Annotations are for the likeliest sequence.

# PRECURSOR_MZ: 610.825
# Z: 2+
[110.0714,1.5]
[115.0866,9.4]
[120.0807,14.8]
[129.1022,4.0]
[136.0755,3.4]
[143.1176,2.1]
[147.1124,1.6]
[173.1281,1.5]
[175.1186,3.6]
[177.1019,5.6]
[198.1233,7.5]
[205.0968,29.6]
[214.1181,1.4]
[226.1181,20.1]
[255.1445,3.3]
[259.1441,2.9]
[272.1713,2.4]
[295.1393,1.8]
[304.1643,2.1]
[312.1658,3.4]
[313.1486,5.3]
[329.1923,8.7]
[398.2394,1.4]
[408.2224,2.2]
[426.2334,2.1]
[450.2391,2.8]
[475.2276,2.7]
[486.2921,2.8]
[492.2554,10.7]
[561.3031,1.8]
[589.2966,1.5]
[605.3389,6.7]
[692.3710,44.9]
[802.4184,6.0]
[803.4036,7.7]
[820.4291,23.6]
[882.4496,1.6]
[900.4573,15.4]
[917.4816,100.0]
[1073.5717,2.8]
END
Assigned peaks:
917.48	y8+
692.37	y6+
205.10	b2+
820.43	y7+
226.12	int. PQ
900.46	y8-NH3+
120.08	immonium F
492.26	y4+
329.19	y3+
803.40	y7-NH3+
198.12	int. PQ-CO
605.34	y5+
802.42	y7-H2O+
177.10	a2+
313.15	int. PQS
175.12	y1+
312.17	y3-NH3+
136.08	immonium Y
255.14	y2-NH3+
450.24	y8-H2O++
1073.57	y10+
475.23	y4-NH3+
272.17	y2+
426.23	int. PQSL
304.16	b3+
295.14	int. PQS-H2O
589.30	int. PQSLY
Shortlist:
1. FGVPQSLYGPR, probability 99%
Formula: C57H85N15O15 | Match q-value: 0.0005 | Neutral mass: 1219.635 Da | Order not shown by the fragments: none

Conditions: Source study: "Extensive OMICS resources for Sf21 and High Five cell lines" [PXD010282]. Species in the dataset: Spodoptera frugiperda and Trichoplusia ni. Experimental condition: strain: Sf21; material: cells; extract: tryptic peptides, high pH reversed-phase prefractionated; method: MaxQuant Andromeda peak list, HCD FTMS. For digestion, trypsin was used. Note that fragments of known charge are reported as if singly charged.